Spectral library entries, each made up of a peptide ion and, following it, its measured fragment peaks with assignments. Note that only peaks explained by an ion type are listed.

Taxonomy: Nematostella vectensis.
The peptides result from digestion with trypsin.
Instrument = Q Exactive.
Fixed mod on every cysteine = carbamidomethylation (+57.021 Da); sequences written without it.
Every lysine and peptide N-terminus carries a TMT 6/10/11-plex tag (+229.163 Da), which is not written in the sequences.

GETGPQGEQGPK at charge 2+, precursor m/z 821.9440
mz: 230.1695, int: 100 "cleaved tag"
mz: 287.1905, int: 15 "b1"
mz: 376.2747, int: 13 "y1"
mz: 388.2379, int: 16 "a2"
mz: 416.2331, int: 48 "b2"
mz: 473.3273, int: 51 "y2"
mz: 489.2853, int: 15 "a3"
mz: 517.2802, int: 34 "b3"
mz: 530.3484, int: 64 "y3"
mz: 535.2931, int: 6 "y8++"
mz: 574.3016, int: 31 "b4"
mz: 640.3972, int: 6 "y4-H2O"
mz: 641.3798, int: 20 "y4-NH3"
mz: 658.4069, int: 30 "y4"
mz: 787.4462, int: 10 "y5"
mz: 844.4695, int: 35 "y6"
mz: 856.4319, int: 15 "b7"
mz: 957.4821, int: 14 "a8"
mz: 985.4748, int: 47 "b8"
mz: 1069.5814, int: 30 "y8"
mz: 1085.5359, int: 8 "a9"
mz: 1113.5336, int: 36 "b9"
mz: 1126.6027, int: 30 "y9"
mz: 1170.5553, int: 28 "b10"
mz: 1227.6492, int: 23 "y10"
Probability correct: 99%

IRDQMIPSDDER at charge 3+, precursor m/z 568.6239
mz: 104.0527, int: 10 "M immonium"
mz: 112.0867, int: 7 "R-NH3 immonium"
mz: 158.0916, int: 11 "y1-NH3"
mz: 175.1180, int: 57 "y1"
mz: 230.1690, int: 16 "cleaved tag"
mz: 300.1175, int: 7 "internal-PSD"
mz: 304.1598, int: 100 "y2"
mz: 415.1438, int: 15 "internal-PSDD"
mz: 419.1864, int: 11 "y3"
mz: 614.3786, int: 26 "b3"
mz: 621.2433, int: 6 "y5"
mz: 718.2961, int: 40 "y6"
mz: 725.4097, int: 17 "b4-NH3"
mz: 742.4374, int: 15 "b4"
mz: 845.4819, int: 39 "a5"
mz: 856.4501, int: 11 "b5-NH3"
mz: 873.4773, int: 35 "b5"
mz: 958.5654, int: 40 "a6"
mz: 986.5645, int: 34 "b6"
mz: 1285.6697, int: 14 "b9"
mz: 1400.6962, int: 30 "b10"
Probability correct: 99%

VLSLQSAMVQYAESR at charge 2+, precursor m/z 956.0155
mz: 136.0756, int: 19 "Y immonium"
mz: 175.1188, int: 20 "y1"
mz: 230.1696, int: 100 "cleaved tag"
mz: 262.1502, int: 35 "y2"
mz: 301.2428, int: 38 "a1"
mz: 329.2377, int: 58 "b1"
mz: 442.3215, int: 29 "b2"
mz: 529.3536, int: 28 "b3"
mz: 571.2701, int: 14 "y10++"
mz: 625.2929, int: 6 "y5"
mz: 642.4368, int: 14 "b4"
mz: 753.3502, int: 6 "y6"
mz: 770.4952, int: 16 "b5"
mz: 857.5265, int: 10 "b6"
mz: 928.5639, int: 15 "b7"
mz: 983.4566, int: 8 "y8"
mz: 1054.4943, int: 9 "y9"
mz: 1059.6041, int: 16 "b8"
mz: 1141.5281, int: 21 "y10"
mz: 1158.6730, int: 9 "b9"
mz: 1269.5854, int: 22 "y11"
mz: 1286.7300, int: 7 "b10"
mz: 1382.6705, int: 12 "y12"
mz: 1469.7020, int: 30 "y13"
mz: 1582.7843, int: 40 "y14"
Probability correct: 99%